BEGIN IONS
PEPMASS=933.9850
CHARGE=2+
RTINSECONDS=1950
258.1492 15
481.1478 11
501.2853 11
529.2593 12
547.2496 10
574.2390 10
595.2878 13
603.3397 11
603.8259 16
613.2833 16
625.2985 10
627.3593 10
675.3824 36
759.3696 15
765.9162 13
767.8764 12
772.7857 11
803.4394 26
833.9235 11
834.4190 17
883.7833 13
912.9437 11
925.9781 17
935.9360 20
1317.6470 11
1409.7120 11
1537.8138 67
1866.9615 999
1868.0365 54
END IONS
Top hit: TVEKN[+0.9840]GYTAVQLGVGMAK (confidence 80%)
Ion assignments: b6-NH3+ at 613.2833; y7+ at 675.3824; y8+ at 803.4394; y16++ at 833.9235; y16++ isotope at 834.4190; y14+ at 1409.7120; y15+ at 1537.8138; parent+ at 1866.9615

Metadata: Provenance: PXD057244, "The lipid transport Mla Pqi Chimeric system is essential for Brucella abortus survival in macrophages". Sample organism: Brucella abortus. Recorded for this sample: material: cell lysate; extract: Strep-tag affinity pull-down of MpcA (MagStrep XT beads). The protease used was trypsin. Which instrument? timsTOF Pro.